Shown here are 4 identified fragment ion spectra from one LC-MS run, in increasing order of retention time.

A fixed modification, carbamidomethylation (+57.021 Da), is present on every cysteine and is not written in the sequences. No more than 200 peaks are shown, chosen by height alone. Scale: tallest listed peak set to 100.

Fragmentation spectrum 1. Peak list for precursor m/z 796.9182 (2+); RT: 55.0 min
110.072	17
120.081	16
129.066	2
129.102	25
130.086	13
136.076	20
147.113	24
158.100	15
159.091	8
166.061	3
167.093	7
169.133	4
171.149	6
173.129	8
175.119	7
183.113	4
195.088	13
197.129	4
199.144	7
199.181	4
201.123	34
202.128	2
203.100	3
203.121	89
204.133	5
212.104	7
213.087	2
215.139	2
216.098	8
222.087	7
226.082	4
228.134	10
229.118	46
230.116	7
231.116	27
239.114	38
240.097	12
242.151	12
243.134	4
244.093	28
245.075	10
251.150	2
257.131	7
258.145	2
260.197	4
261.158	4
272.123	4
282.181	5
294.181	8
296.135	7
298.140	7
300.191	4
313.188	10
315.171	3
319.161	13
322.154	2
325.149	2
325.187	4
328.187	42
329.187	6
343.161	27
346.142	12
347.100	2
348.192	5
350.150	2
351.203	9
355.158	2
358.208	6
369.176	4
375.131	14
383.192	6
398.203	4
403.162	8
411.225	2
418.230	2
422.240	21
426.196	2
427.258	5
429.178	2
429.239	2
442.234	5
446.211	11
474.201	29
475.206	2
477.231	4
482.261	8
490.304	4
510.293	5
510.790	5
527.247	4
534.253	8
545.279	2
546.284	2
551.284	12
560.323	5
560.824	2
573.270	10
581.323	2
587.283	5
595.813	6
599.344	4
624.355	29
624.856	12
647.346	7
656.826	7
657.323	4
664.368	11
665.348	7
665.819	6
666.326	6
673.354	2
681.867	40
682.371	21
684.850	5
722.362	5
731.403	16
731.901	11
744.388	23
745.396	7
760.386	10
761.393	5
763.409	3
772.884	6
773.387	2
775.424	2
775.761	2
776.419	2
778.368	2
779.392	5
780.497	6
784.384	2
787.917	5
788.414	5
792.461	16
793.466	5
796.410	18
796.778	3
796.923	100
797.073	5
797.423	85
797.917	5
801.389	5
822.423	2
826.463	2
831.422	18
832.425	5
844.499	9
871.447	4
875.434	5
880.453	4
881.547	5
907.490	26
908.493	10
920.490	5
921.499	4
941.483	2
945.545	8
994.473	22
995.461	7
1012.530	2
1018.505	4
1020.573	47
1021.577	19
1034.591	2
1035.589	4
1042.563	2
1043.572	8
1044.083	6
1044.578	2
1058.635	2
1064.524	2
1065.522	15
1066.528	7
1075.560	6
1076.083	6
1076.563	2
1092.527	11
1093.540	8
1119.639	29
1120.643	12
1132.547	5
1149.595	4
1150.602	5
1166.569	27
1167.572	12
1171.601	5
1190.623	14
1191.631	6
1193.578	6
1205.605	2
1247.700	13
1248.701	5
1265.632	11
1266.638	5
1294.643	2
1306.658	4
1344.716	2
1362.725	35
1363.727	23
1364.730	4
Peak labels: 796.92 precursor 2+ | 203.12 a2 | 797.42 precursor 2+ iso1 | 1020.57 y9 | 229.12 int LD | 328.19 int VLD | 681.87 y13 2+ | 1362.73 y13 | 201.12 int LD-CO | 624.36 y12 2+ | 474.20 b5 | 1119.64 y10 | 244.09 int DGA | 231.12 b2 | 343.16 int VDGA | 907.49 y8 | 129.10 y1-H2O | 147.11 y1 | 1363.73 y13 iso1 | 422.24 y4 | 682.37 y13 2+ iso1 | 1021.58 y9 iso1 | 731.40 y14 2+ | 792.46 y7 | 120.08 imm F | 1247.70 y12 | 130.09 y1-NH3 | 624.86 y12 2+ iso1 | 551.28 y5 | 1120.64 y10 iso1 | 346.14 b3 | 731.90 y14 2+ iso1 | 664.37 y6 | 908.49 y8 iso1 | 573.27 b6 | 228.13 int GAV | 351.20 y3 | 403.16 b4 | 534.25 y5-NH3 | 294.18 y2 | 647.35 y6-NH3 | 329.19 int VLD iso1 | 560.32 y10 2+ | 1171.60 b11 | 788.41 precursor-H2O 2+ iso1 | 787.92 precursor-H2O 2+ | 1248.70 y12 iso1 | 793.47 y7 iso1 | 243.13 int LE | 1364.73 y13 iso2 | 272.12 int VDG | 545.28 a6 | 1344.72 y13-H2O | 475.21 b5 iso1 | 673.35 y13-NH3 2+ | 1042.56 b10 | 202.13 int LD-CO iso1 | 560.82 y10 2+ iso1 | 215.14 int LE-CO | 129.07 int GA
First choice: MVDGAVLDKLEAGFK (firm)
Calculated mass: 1591.8280 Da; Error: -3.8 ppm; Share of listed intensity explained: 56%; Order not shown by the fragments: none

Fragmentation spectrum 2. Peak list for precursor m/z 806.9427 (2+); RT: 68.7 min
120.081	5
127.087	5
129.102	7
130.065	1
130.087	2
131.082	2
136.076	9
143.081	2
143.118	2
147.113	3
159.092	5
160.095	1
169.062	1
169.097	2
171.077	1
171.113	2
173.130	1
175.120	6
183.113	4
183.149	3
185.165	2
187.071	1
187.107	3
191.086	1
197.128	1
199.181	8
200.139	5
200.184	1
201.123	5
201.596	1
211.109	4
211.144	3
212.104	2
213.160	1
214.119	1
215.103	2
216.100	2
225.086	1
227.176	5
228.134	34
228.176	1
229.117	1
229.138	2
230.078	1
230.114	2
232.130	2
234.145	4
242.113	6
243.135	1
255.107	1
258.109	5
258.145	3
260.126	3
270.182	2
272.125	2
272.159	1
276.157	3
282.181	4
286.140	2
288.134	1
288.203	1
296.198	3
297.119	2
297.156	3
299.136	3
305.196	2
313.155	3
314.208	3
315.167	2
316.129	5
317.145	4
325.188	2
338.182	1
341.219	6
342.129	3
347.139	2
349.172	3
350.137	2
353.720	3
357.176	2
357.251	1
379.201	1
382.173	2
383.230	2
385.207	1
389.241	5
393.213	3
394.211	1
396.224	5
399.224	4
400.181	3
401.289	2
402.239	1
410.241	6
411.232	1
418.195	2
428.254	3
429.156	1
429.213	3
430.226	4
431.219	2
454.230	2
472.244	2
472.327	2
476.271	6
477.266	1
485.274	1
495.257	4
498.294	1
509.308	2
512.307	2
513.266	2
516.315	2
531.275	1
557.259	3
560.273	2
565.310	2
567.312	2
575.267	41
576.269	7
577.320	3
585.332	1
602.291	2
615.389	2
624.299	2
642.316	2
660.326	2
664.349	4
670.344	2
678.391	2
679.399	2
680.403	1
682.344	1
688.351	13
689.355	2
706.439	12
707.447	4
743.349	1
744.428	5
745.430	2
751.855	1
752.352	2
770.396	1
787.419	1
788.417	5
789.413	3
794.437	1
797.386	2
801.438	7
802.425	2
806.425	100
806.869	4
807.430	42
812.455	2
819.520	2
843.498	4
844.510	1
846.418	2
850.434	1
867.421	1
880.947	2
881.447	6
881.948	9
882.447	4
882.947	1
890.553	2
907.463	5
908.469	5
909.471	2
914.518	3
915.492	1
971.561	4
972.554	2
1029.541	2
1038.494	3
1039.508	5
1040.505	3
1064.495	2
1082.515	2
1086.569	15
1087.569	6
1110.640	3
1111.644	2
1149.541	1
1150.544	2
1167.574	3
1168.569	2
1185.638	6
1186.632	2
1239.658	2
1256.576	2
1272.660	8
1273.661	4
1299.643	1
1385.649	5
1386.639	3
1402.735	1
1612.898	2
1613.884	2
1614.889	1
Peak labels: 575.27 y5 | 228.13 b2 | 1086.57 y10 | 688.35 y6 | 1272.66 y12 | 801.44 y7 | 129.10 y1-H2O | 576.27 y5 iso1 | 341.22 b3 | 1087.57 y10 iso1 | 410.24 b4-H2O | 1185.64 y11 | 200.14 a2 | 211.11 b2-NH3 | 1273.66 y12 iso1 | 234.15 y2 | 399.22 int GDII | 349.17 y3 | 297.16 int NLS-H2O | 914.52 y8 | 147.11 y1 | 428.25 b4 | 342.13 int PED | 557.26 y5-H2O | 130.09 y1-NH3 | 567.31 b6-NH3 | 1186.63 y11 iso1 | 689.36 y6 iso1 | 509.31 b5-H2O | 1029.54 y9 | 286.14 int GDI | 272.13 int VGD | 812.46 b8 | 670.34 y6-H2O | 229.14 b2 iso1 | 315.17 int NLS | 794.44 b8-H2O | 385.21 int VGDI | 682.34 b7-NH3
First choice: LNLSVGDIILPEDSK (firm)
Calculated mass: 1611.8720 Da; Error: -0.7 ppm; Share of listed intensity explained: 29%; Order not shown by the fragments: L1-N2, P11-E12

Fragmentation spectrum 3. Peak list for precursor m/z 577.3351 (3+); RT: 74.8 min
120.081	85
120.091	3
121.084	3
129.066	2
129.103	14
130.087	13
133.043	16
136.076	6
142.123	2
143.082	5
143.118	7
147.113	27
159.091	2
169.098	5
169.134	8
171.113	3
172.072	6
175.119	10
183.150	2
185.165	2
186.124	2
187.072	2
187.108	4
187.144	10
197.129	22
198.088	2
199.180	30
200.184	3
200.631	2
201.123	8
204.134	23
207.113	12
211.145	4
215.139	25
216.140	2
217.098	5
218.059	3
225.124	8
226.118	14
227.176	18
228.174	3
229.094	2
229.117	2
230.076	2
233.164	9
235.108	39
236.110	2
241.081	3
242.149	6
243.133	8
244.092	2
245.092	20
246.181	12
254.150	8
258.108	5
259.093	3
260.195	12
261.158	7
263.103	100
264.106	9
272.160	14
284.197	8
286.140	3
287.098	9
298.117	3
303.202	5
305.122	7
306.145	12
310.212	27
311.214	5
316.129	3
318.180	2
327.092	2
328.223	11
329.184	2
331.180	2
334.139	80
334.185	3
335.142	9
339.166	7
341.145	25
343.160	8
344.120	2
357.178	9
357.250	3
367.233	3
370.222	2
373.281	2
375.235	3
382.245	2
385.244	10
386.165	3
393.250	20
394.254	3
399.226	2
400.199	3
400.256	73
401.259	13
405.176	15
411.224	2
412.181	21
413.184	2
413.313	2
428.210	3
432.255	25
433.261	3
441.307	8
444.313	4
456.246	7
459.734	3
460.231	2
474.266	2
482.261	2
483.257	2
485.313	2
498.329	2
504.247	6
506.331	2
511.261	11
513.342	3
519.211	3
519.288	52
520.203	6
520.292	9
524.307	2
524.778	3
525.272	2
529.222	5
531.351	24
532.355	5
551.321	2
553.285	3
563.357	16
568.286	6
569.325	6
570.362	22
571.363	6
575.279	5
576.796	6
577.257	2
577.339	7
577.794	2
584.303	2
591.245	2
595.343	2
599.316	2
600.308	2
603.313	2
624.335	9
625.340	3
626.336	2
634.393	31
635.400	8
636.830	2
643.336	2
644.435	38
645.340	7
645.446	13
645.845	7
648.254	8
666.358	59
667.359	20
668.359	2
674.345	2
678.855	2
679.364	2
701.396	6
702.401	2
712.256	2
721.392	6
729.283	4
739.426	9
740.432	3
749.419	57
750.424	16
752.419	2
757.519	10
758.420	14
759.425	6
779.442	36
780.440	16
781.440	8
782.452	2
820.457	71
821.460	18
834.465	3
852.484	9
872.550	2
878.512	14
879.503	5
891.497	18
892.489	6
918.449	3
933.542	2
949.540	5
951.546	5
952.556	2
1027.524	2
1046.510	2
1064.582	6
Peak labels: 120.08 imm F | 666.36 y6 | 749.42 y14-H2O 2+ | 519.29 y5 | 779.44 y7 | 310.21 b3-H2O | 341.15 int PQD | 215.14 b2 | 432.26 y4 | 197.13 b2-H2O | 412.18 int PQDA | 667.36 y6 iso1 | 780.44 y7 iso1 | 758.42 y14 2+ | 878.51 y8 | 328.22 b3 | 187.14 a2 | 175.12 y1 | 852.48 b8 | 624.34 int PQDAVL | 520.29 y5 iso1 | 441.31 b4 | 781.44 y7 iso2 | 645.34 y12 2+ | 645.85 y12 2+ iso1 | 1064.58 y10 | 951.55 b9 | 949.54 y9 | 311.21 b3-H2O iso1 | 121.08 imm F iso1 | 433.26 y4 iso1 | 286.14 int DAV | 375.24 y3 | 625.34 int PQDAVL iso1 | 834.47 b8-H2O | 413.31 a4 | 952.56 b9 iso1 | 216.14 b2 iso1 | 933.54 b9-H2O | 668.36 y6 iso2 | 399.23 int DAVL | 413.18 int PQDA iso1 | 636.83 y12-NH3 2+
First choice: LTIIPQDAVLFSGSLR (firm)
Calculated mass: 1728.9774 Da; Error: +3.5 ppm; Share of listed intensity explained: 32%; Order not shown by the fragments: L1-T2, P5-Q6, S14-L15
Probable second peptide in the scan: ILGLGDLGACGMGIPVGK, 3+, precursor 576.64. Ions: 147.11 y1 | 204.13 y2 | 227.18 b2 | 284.20 b3 | 303.20 y3 | 400.26 y4 | 513.34 y5 | 569.33 b6 | 570.36 y6 | 918.45 y9 | 1027.52 b11 | 1046.51 y11

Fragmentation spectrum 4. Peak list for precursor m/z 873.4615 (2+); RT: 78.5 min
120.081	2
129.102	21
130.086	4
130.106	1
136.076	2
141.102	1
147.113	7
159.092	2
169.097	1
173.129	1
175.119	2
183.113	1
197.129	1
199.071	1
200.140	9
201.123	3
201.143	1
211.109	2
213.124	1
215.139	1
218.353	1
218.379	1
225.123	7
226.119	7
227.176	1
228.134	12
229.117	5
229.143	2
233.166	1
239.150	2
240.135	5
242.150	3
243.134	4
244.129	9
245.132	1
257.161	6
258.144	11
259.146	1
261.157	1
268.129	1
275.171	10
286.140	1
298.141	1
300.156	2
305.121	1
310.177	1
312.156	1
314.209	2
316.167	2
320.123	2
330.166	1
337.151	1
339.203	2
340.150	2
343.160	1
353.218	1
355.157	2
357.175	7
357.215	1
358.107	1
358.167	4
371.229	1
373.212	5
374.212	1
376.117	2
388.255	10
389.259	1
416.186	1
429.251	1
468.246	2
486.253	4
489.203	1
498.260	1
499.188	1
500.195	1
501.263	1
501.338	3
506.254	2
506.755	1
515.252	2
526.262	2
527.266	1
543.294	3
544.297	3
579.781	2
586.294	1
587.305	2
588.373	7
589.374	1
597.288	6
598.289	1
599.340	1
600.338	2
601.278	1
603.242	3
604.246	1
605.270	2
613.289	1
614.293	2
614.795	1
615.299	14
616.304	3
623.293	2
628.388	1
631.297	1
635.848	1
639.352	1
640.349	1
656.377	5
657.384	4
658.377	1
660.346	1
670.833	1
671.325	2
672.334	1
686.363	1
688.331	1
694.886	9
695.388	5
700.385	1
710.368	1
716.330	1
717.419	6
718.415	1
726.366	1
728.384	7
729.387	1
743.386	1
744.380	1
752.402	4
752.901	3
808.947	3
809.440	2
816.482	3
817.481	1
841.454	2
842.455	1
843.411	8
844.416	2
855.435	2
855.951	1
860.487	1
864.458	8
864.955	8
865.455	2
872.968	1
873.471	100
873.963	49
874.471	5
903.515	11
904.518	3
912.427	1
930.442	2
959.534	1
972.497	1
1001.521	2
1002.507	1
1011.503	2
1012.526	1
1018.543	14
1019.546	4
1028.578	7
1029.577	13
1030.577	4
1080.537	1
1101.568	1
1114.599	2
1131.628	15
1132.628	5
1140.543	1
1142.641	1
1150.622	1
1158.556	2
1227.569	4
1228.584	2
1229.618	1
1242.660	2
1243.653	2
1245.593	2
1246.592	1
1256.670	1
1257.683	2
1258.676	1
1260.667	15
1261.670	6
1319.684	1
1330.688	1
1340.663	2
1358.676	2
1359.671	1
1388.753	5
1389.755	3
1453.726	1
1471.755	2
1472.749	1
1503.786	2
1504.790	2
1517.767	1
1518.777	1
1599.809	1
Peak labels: 129.10 y1-H2O | 1131.63 y10 | 1260.67 y11 | 615.30 b5 | 1018.54 y9 | 903.52 y8 | 258.14 y2-NH3 | 388.26 y3 | 275.17 y2 | 694.89 y12 2+ | 244.13 int DK | 843.41 b7 | 864.96 precursor-H2O 2+ iso1 | 864.46 precursor-H2O 2+ | 588.37 y5 | 728.38 b6 | 147.11 y1 | 225.12 b2-H2O | 597.29 b5-H2O | 257.16 y2-H2O | 717.42 y6 | 1261.67 y11 iso1 | 229.12 int LD | 1132.63 y10 iso1 | 695.39 y12 2+ iso1 | 1388.75 y12 | 752.40 y13 2+ | 243.13 b2 | 486.25 b4 | 130.09 y1-NH3 | 1019.55 y9 iso1 | 1227.57 b11-H2O | 904.52 y8 iso1 | 242.15 int LQ | 816.48 y7 | 501.34 y4 | 808.95 y14 2+ | 201.12 int SL | 752.90 y13 2+ iso1 | 1389.76 y12 iso1 | 616.30 b5 iso1 | 844.42 b7 iso1 | 468.25 b4-H2O | 340.15 b3-H2O | 1503.79 y13 | 1242.66 y11-H2O | 1245.59 b11 | 579.78 b10 2+ | 1001.52 y9-NH3 | 614.29 b11-H2O 2+ | 1358.68 b12 | 1158.56 b10 | 1011.50 b9-H2O | 1471.76 b13 | 623.29 b11 2+ | 865.46 precursor-H2O 2+ iso2 | 1340.66 b12-H2O | 930.44 b8 | 587.31 a5 | 506.25 b9-H2O 2+ | 1114.60 y10-NH3 | 314.21 int SLL | 1243.65 y11-H2O iso1 | 671.33 b12-NH3 2+ | 1504.79 y13 iso1 | 330.17 a3 | 729.39 b6 iso1 | 912.43 b8-H2O | 183.11 int SL-H2O | 589.37 y5 iso1 | 670.83 b12-H2O 2+ | 1359.67 b12 iso1 | 710.37 b6-H2O | 173.13 int SL-CO | 215.14 a2 | 700.39 y6-NH3 | 598.29 b5-H2O iso1 | 371.23 y3-NH3 | 614.80 b11-H2O 2+ iso1 | 506.76 b9-H2O 2+ iso1 | 817.48 y7 iso1 | 357.22 int LDK | 1246.59 b11 iso1 | 1472.75 b13 iso1 | 389.26 y3 iso1 | 1140.54 b10-H2O | 1599.81 b14 | 245.13 int DK iso1 | 259.15 y2-NH3 iso1 | 501.26 y9-NH3 2+ | 743.39 y13-H2O 2+ | 227.18 int LL | 130.11 y1-H2O iso1
First choice: (ac)-SLDKELDSVESLLQK (firm)
Calculated mass: 1744.9095 Da; Error: -0.6 ppm; Share of listed intensity explained: 50%; Order not shown by the fragments: none

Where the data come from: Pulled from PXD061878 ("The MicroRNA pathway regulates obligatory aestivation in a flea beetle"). organism=Psylliodes chrysocephalus. Recorded for this sample: material: whole body, adult females (pool of 4). Protease for the digest: trypsin. Peptides were fragmented with HCD and the spectra were recorded on Q Exactive.